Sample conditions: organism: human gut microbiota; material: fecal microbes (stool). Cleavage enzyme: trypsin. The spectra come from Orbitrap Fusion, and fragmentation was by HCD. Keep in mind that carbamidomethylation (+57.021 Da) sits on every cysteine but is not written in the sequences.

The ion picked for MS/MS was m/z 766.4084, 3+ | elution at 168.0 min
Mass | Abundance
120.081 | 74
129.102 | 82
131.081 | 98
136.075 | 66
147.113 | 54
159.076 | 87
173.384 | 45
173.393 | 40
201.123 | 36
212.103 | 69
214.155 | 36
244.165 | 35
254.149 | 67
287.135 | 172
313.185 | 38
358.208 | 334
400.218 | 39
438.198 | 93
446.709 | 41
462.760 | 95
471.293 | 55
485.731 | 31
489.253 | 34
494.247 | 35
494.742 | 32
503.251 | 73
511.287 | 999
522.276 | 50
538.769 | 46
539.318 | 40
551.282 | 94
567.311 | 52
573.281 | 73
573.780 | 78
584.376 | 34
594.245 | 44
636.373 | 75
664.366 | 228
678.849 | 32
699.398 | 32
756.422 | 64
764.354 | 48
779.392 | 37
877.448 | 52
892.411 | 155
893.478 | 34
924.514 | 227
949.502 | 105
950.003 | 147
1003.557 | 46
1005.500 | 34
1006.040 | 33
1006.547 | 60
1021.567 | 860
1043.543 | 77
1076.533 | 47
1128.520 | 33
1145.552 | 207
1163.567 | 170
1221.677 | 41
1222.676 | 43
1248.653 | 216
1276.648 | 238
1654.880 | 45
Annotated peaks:
- y1+ +K, 147.113
- y2++ +N, 131.081
- y3+ +P, 358.208
- y4+ +L, 471.293
- y5+ +I, 584.376
- y6+ +D, 699.398
- y7+ +G, 756.422
- y9+ +PA, 924.514
- y9++, 462.760
- y10+ +P, 1021.567
- y10++, 511.287
- y12+ +SL, 1221.677
- y19++, 949.502
- y20++ +L, 1006.040
- b2+ +SA, 159.076
- b3+ +Q, 287.135
- b4+ +L, 400.218
- b6+ +GD(na), 594.245
- b8+ +AV, 764.354
- b9+ +Q, 892.411
- b10+ +L, 1005.500
- b11+ +A, 1076.533
- b12+ +S, 1163.567
- b13+ +L, 1276.648
- y1-H2O+, 129.102
- y10-H2O+, 1003.557
- b12-H2O+, 1145.552
- a13+, 1248.653
- int. SL, 201.123
- int. PN, 212.103
- int. AQL, 313.185
- int. PPAGD, 438.198
- int. PPAGDI, 551.282
- int. PAGDIL, 567.311
- y19++ isotope, 950.003
- y20++ isotope, 1006.547
- y12+ isotope, 1222.676
First choice: SAQLGDAVQLASLPPAGDILPNK plus a sodium ion in place of a proton (+21.982 Da), site not determined (prob. 0.90)
Measured neutral mass: 2296.203 Da